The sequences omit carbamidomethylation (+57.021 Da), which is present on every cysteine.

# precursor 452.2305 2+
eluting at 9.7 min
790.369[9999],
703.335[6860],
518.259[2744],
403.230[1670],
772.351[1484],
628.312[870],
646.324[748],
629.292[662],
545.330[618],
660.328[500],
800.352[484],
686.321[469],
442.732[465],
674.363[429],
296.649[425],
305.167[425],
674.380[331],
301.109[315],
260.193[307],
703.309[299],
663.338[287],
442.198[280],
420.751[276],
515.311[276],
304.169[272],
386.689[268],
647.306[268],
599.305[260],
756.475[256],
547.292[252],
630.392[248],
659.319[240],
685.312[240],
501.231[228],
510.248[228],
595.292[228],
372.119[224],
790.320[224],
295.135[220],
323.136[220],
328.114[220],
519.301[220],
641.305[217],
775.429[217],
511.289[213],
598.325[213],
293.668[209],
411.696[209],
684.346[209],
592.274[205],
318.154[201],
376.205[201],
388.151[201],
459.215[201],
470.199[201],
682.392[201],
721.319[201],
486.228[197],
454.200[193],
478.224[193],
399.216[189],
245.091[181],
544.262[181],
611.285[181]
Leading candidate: ISGQDVER, 0.99
Modifications: none | Intensity explained: 64% | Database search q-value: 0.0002 | Observed mass: 902.446 Da | Stretches of unproven order: V6-R8
Peak annotations: y7-H2O 2+ = 386.689 | y3 = 403.230 | b5 = 501.231 | y4 = 518.259 | y5-H2O = 628.312 | y5-NH3 = 629.292 | y5 = 646.324 | y6 = 703.335 | y7-H2O = 772.351 | y7 = 790.369

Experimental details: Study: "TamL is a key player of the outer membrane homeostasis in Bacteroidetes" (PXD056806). Origin (species): Flavobacterium johnsoniae. Conditions of this sample: medium: CYE medium. Protein digestion was performed with trypsin. Note that the instrument was timsTOF Pro.